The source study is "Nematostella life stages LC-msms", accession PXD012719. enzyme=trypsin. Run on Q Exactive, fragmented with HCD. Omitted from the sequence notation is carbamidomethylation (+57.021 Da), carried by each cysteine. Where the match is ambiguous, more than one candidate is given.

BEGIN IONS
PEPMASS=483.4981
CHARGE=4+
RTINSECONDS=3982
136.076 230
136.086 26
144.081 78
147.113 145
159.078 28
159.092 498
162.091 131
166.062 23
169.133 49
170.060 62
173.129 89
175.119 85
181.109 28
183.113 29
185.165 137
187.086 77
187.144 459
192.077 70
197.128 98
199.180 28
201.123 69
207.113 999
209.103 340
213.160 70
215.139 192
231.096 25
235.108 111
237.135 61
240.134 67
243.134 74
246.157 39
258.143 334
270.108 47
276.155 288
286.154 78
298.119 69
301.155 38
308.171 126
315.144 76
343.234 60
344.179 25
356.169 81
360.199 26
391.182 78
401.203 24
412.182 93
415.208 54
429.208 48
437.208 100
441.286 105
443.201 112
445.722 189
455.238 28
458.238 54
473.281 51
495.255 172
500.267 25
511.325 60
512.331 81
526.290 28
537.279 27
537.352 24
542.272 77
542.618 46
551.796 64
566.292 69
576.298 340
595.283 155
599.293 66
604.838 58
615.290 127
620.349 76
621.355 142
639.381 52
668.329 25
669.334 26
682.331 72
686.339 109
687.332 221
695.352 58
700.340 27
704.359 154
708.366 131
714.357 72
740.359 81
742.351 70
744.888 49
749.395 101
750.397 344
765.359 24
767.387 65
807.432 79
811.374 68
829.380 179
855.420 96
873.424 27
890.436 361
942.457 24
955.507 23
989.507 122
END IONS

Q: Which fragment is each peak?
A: y1 147.113, int(GT) 159.078, Imm-W 159.092, int(AH-CO) 181.109, int(IV-CO) 185.165, y3-H2O++ 187.086, a2 207.113, int(AH) 209.103, int(IV) 213.160, int(EI-CO) 215.139, int(TE) 231.096, b2 235.108, int(HV) 237.135, int(EI) 243.134, y2-H2O 258.143, y2 276.155, int(VW) 286.154, int(AHV) 308.171, int(WQ) 315.144, int(TEI) 344.179, int(FAH) 356.169, y3 391.182, int(GTEI) 401.203, a4 415.208, int(QGKD) 429.208, y7-NH3++ 437.208, b4 443.201, y7++ 445.722, int(FAHV) 455.238, y8++ 495.255, b5 542.272, y14+++ 542.618, y9++ 551.796, y15+++ 566.292, y5 576.298, b6 599.293, b12-H2O++ 669.334, b7-H2O 682.331, y6-H2O 686.339, y6-NH3 687.332, y12++ 695.352, b7 700.340, y6 704.359, y13++ 744.888, b8-H2O 811.374, b8 829.380, y7 890.436, y8 989.507

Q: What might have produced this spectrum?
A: SFAHVGTEIVWQGKDEK - 99%

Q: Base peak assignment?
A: Ion: a2. m/z: 207.113. Corresponds to the first 2 residues (SF), charge 1+, minus CO.

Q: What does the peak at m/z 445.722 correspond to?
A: The peak at m/z 445.722 is y7++: the last 7 residues (WQGKDEK), charge 2+.

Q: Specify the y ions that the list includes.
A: y1, y2, y3, y5, y6, y7, y8, y9, y12, y13, y14 and y15.